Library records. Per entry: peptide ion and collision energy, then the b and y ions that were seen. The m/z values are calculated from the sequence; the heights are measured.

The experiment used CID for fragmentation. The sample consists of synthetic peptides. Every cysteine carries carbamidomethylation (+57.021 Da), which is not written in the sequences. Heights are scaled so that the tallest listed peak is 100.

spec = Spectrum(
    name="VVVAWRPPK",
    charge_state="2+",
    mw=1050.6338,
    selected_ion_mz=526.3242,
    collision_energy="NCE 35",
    ions=[(199.144, 27, "b2"), (244.166, 3, "y2"), (249.163, 1, "y4++"), (298.213, 16, "b3"), (341.218, 21, "y3"), (342.203, 5, "y5++"), (356.219, 1, "b6++"), (369.250, 8, "b4"), (377.722, 6, "y6++"), (404.745, 3, "b7++"), (427.256, 100, "y7++"), (453.271, 2, "b8++"), (476.790, 19, "y8++"), (555.329, 2, "b5"), (683.399, 54, "y5"), (711.430, 20, "b6"), (754.436, 52, "y6"), (808.483, 5, "b7"), (853.504, 63, "y7"), (905.536, 2, "b8"), (952.573, 2, "y8")]
)

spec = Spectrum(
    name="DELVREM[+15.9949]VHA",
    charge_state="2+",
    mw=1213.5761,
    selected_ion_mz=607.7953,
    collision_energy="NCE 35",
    ions=[(227.114, 13, "y2"), (245.077, 7, "b2"), (301.634, 1, "y5++"), (307.169, 1, "b5++"), (326.182, 3, "y3"), (358.161, 6, "b3"), (371.690, 1, "b6++"), (379.684, 1, "y6++"), (429.219, 2, "y7++"), (445.208, 2, "b7++"), (457.229, 2, "b4"), (473.218, 3, "y4"), (485.761, 18, "y8++"), (494.742, 1, "b8++"), (550.282, 100, "y9++"), (563.271, 43, "b9++"), (602.260, 1, "y5"), (613.330, 3, "b5"), (742.373, 7, "b6"), (758.361, 7, "y6"), (857.430, 5, "y7"), (889.408, 10, "b7"), (970.514, 4, "y8"), (988.477, 48, "b8"), (1099.556, 1, "y9"), (1125.536, 1, "b9")]
)

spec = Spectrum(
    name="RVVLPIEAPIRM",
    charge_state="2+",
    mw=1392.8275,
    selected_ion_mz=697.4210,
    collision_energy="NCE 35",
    ions=[(256.177, 1, "b2"), (306.159, 1, "y2"), (355.245, 3, "b3"), (404.258, 2, "b7++"), (415.234, 1, "y7++"), (419.243, 1, "y3"), (439.777, 4, "b8++"), (463.760, 2, "y8++"), (468.329, 13, "b4"), (488.303, 1, "b9++"), (516.296, 6, "y4"), (520.302, 1, "y9++"), (565.382, 2, "b5"), (587.333, 90, "y5"), (619.370, 1, "y11++"), (622.896, 20, "b11++"), (678.466, 9, "b6"), (716.376, 3, "y6"), (807.509, 100, "b7"), (829.460, 3, "y7"), (878.546, 33, "b8"), (926.513, 32, "y8"), (975.599, 1, "b9"), (1039.597, 9, "y9"), (1088.683, 11, "b10"), (1138.665, 12, "y10"), (1237.734, 17, "y11"), (1244.784, 1, "b11")]
)

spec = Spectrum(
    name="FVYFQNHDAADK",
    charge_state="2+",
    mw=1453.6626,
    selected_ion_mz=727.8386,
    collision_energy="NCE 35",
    ions=[(247.144, 6, "b2"), (262.140, 5, "y2"), (333.177, 4, "y3"), (404.214, 13, "y4"), (410.207, 10, "b3"), (449.704, 1, "y8++"), (519.241, 10, "y5"), (523.239, 12, "y9++"), (526.235, 2, "b8++"), (557.276, 4, "b4"), (597.272, 3, "b10++"), (604.770, 100, "y10++"), (654.304, 17, "y11++"), (654.786, 17, "b11++"), (656.300, 10, "y6"), (685.334, 7, "b5"), (770.343, 18, "y7"), (799.377, 2, "b6"), (898.401, 15, "y8"), (936.436, 6, "b7"), (1045.470, 27, "y9"), (1051.463, 12, "b8"), (1122.500, 6, "b9"), (1193.537, 8, "b10"), (1208.533, 23, "y10"), (1307.601, 1, "y11"), (1308.564, 11, "b11")]
)

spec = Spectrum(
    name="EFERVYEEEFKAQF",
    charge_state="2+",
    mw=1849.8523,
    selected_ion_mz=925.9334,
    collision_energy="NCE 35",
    ions=[(277.118, 4, "b2"), (294.145, 3, "y2"), (365.182, 3, "y3"), (406.161, 2, "b3"), (477.222, 2, "b7++"), (493.277, 14, "y4"), (514.240, 1, "y8++"), (541.743, 1, "b8++"), (562.262, 9, "b4"), (606.264, 4, "b9++"), (640.345, 24, "y5"), (645.306, 3, "y10++"), (661.330, 11, "b5"), (679.799, 3, "b10++"), (723.357, 8, "y11++"), (743.846, 5, "b11++"), (769.388, 10, "y6"), (779.365, 90, "b12++"), (787.878, 26, "y12++"), (824.394, 27, "b6"), (843.394, 95, "b13++"), (861.412, 32, "y13++"), (898.430, 13, "y7"), (953.436, 43, "b7"), (1027.473, 7, "y8"), (1082.479, 47, "b8"), (1190.536, 6, "y9"), (1211.521, 88, "b9"), (1289.605, 3, "y10"), (1358.590, 100, "b10"), (1445.706, 1, "y11"), (1486.685, 37, "b11"), (1557.722, 19, "b12"), (1574.749, 1, "y12")]
)

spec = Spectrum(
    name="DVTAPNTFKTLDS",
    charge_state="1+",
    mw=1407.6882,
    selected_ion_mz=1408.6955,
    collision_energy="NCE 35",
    ions=[(563.304, 6, "y5"), (598.283, 1, "b6"), (699.331, 2, "b7"), (710.372, 4, "y6"), (811.420, 6, "y7"), (846.399, 5, "b8"), (925.463, 1, "y8"), (974.494, 4, "b9"), (1022.515, 42, "y9"), (1075.542, 24, "b10"), (1093.552, 11, "y10"), (1188.626, 32, "b11"), (1194.600, 9, "y11"), (1293.668, 17, "y12"), (1303.653, 100, "b12")]
)

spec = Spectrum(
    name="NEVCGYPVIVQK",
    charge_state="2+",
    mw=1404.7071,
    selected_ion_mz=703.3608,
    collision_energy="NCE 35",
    ions=[(244.093, 14, "b2"), (275.171, 6, "y2"), (342.226, 1, "y6++"), (343.161, 32, "b3"), (374.240, 17, "y3"), (452.269, 1, "y8++"), (487.324, 12, "y4"), (503.192, 12, "b4"), (532.284, 4, "y9++"), (560.213, 4, "b5"), (581.818, 41, "y10++"), (586.392, 2, "y5"), (646.339, 3, "y11++"), (683.445, 79, "y6"), (723.277, 22, "b6"), (820.329, 1, "b7"), (846.508, 13, "y7"), (903.530, 53, "y8"), (919.398, 9, "b8"), (1032.482, 21, "b9"), (1063.560, 100, "y9"), (1131.550, 15, "b10"), (1162.629, 33, "y10"), (1259.609, 8, "b11"), (1291.672, 1, "y11")]
)

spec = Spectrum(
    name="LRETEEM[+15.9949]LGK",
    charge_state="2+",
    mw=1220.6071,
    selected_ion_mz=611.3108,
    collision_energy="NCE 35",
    ions=[(204.134, 36, "y2"), (270.192, 14, "b2"), (297.152, 1, "y5++"), (315.166, 1, "b5++"), (317.218, 36, "y3"), (361.673, 1, "y6++"), (379.688, 2, "b6++"), (399.235, 12, "b3"), (412.197, 4, "y7++"), (453.205, 19, "b7++"), (464.254, 44, "y4"), (500.283, 38, "b4"), (509.747, 4, "b8++"), (538.258, 6, "b9++"), (554.769, 8, "y9++"), (593.296, 74, "y5"), (629.325, 96, "b5"), (722.339, 9, "y6"), (758.368, 100, "b6"), (823.387, 15, "y7"), (905.403, 68, "b7"), (952.429, 25, "y8"), (1018.487, 82, "b8"), (1075.509, 83, "b9")]
)

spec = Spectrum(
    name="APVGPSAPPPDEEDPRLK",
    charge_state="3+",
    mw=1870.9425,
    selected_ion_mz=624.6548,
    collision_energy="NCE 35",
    ions=[(257.179, 27, "y4++"), (260.197, 1, "y2"), (268.166, 6, "b3"), (314.692, 2, "y5++"), (325.187, 12, "b4"), (379.214, 2, "y6++"), (416.298, 1, "y3"), (422.240, 1, "b5"), (443.735, 13, "y7++"), (501.249, 1, "y8++"), (509.272, 3, "b6"), (513.351, 83, "y4"), (549.775, 4, "y9++"), (580.309, 36, "b7"), (598.301, 8, "y10++"), (628.378, 1, "y5"), (646.828, 80, "y11++"), (677.362, 8, "b8"), (682.346, 13, "y12++"), (725.862, 7, "y13++"), (757.420, 7, "y6"), (774.389, 71, "y14++"), (774.414, 71, "b9"), (802.899, 100, "y15++"), (806.884, 2, "b16++"), (852.434, 38, "y16++"), (863.426, 5, "b17++"), (871.467, 1, "b10"), (886.463, 6, "y7"), (986.494, 13, "b11"), (1001.490, 6, "y8"), (1098.543, 10, "y9"), (1115.537, 3, "b12"), (1195.595, 4, "y10"), (1244.579, 2, "b13"), (1292.648, 7, "y11"), (1359.606, 12, "b14"), (1363.685, 1, "y12"), (1450.717, 1, "y13"), (1547.770, 1, "y14")]
)

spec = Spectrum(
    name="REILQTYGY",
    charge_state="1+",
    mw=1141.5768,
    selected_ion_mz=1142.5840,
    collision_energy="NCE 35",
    ions=[(399.235, 11, "b3"), (402.166, 2, "y3"), (503.214, 4, "y4"), (512.319, 31, "b4"), (631.272, 4, "y5"), (640.378, 30, "b5"), (741.425, 27, "b6"), (744.356, 3, "y6"), (857.440, 2, "y7"), (904.489, 32, "b7"), (961.510, 100, "b8"), (986.483, 3, "y8")]
)

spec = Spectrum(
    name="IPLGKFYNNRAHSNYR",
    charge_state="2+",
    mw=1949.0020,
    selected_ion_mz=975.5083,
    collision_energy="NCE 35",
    ions=[(324.228, 4, "b3"), (338.182, 10, "y2"), (381.250, 6, "b4"), (452.225, 11, "y3"), (509.252, 25, "y8++"), (509.345, 25, "b5"), (539.257, 34, "y4"), (566.274, 2, "y9++"), (602.335, 1, "b10++"), (647.805, 4, "y10++"), (656.413, 18, "b6"), (676.316, 55, "y5"), (706.383, 29, "b12++"), (721.340, 14, "y11++"), (747.353, 100, "y6"), (749.899, 13, "b13++"), (785.387, 17, "y12++"), (806.921, 20, "b14++"), (813.898, 56, "y13++"), (819.476, 26, "b7"), (870.440, 41, "y14++"), (888.452, 80, "b15++"), (903.454, 14, "y7"), (918.966, 29, "y15++"), (933.519, 19, "b8"), (1017.497, 10, "y8"), (1047.562, 14, "b9"), (1131.540, 7, "y9"), (1203.663, 41, "b10"), (1274.700, 22, "b11"), (1294.604, 9, "y10"), (1411.759, 22, "b12"), (1441.672, 5, "y11"), (1498.791, 5, "b13"), (1569.767, 2, "y12"), (1612.834, 10, "b14"), (1626.788, 1, "y13"), (1739.872, 1, "y14"), (1775.898, 26, "b15")]
)